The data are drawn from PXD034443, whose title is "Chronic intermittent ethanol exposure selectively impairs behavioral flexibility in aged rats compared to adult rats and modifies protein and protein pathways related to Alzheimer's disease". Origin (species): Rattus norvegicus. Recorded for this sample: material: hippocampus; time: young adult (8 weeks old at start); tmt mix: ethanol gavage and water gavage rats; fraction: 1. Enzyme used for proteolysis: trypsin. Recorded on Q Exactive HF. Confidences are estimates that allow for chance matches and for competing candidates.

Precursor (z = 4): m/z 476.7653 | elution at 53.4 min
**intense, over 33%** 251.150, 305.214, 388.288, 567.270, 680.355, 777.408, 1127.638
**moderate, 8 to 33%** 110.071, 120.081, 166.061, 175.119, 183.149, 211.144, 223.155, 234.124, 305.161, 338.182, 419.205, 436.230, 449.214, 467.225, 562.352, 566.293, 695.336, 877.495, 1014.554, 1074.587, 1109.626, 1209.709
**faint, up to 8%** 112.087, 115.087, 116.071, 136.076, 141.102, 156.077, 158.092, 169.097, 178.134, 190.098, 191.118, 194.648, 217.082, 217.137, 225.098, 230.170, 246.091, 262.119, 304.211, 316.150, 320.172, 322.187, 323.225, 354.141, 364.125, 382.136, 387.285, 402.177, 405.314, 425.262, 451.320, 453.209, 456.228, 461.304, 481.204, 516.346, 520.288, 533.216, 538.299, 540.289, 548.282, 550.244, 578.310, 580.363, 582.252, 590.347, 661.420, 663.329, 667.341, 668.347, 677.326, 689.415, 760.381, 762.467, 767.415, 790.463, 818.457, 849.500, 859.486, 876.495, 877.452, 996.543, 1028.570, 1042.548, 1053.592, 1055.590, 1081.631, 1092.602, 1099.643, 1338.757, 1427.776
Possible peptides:
1. LHSEVEK[TMTpro]PLMNFR (very high)
Modifications: a TMTpro tag on K7
Calculated monoisotopic mass: 1903.0310 Da
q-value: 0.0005
Taxon: Rattus norvegicus
Measured neutral mass: 1903.032 Da
Labelled peaks: y1 +R at 175.119, y2 +F at 322.187, y3 +N at 436.230, y4 +M at 567.270, y5 +L at 680.355, y6 +P at 777.408, y7 +K[TMTpro] at 1209.709, y8 +E at 1338.757, b2 +LH at 251.150, b3 +S at 338.182, b4 +E at 467.225, b5 +V at 566.293, b6 +E at 695.336, b7 +K[TMTpro] at 1127.638, y1-17 at 158.092, y2-17 at 305.161, y3-17 at 419.205, y4-17 at 550.244, y5-17 at 663.329, y6-17 at 760.381, b3-18 at 320.172, b4-18 at 449.214, b5-18 at 548.282, b6-18 at 677.326, b7-18 at 1109.626, a2 at 223.155, a5 at 538.299, a6 at 667.341, a7 at 1099.643, internal PL-28 at 183.149, internal PL at 211.144, internal SE at 217.082, internal HS at 225.098, internal NF-28 at 234.124, internal MN at 246.091, internal NF at 262.119, internal SEV at 316.150, internal HSE at 354.141, internal HSEV at 453.209, internal PLMN at 456.228, internal EK[TMTpro] at 562.352, internal VEK[TMTpro] at 661.420, internal EVEK[TMTpro] at 790.463, imm. H at 110.071, imm. R-17 at 112.087, imm. F at 120.081, tag ion at 305.214